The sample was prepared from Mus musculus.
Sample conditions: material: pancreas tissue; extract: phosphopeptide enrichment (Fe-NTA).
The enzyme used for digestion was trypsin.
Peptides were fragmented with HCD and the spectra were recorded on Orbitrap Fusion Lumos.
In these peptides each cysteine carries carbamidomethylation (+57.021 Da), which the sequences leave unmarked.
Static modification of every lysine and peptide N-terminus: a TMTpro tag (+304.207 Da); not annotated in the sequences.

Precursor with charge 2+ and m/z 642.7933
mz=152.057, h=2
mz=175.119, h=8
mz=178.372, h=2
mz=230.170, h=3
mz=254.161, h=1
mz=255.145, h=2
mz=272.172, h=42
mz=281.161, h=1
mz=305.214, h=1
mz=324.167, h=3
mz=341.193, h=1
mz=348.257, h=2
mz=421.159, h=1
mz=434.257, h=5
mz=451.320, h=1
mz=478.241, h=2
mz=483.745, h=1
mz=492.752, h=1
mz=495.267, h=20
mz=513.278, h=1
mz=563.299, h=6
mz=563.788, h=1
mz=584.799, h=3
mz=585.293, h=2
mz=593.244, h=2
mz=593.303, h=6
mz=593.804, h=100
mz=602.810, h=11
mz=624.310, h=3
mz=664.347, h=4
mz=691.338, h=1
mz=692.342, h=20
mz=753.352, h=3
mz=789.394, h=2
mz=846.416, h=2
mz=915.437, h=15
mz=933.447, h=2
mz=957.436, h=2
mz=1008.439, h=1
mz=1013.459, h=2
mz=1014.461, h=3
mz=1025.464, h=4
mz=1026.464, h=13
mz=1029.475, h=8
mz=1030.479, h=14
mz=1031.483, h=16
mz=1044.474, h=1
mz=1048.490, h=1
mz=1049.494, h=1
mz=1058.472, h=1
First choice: EEEPGS(+79.97)PR, probability 99%
Modified residues: phosphorylation on S6; Formula: C44[13C]7H83N12[15N]2O22P; Precursor mass error: +0.1 ppm; Intensity explained: 68%; Backbone bonds with an ion: 7 of 7; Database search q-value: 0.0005; Organism: Mus musculus; Residues the ladder does not order: none
Peak identities: p-H3PO4^2+ = 593.804 | y2 = 272.172 | b3 = 692.342 | y5-H3PO4 = 495.267 | b6-H3PO4 = 915.437 | y1 = 175.119 | b2 = 563.299 | b1 = 434.257 | a3 = 664.347 | y6-H3PO4 = 624.310 | y7-H3PO4 = 753.352 | y2-NH3 = 255.145 | y5 = 593.244 | b4 = 789.394 | b5 = 846.416 | y2-H2O = 254.161 | y3-H3PO4 = 341.193 | cleaved tag = 305.214 | y3-H2O = 421.159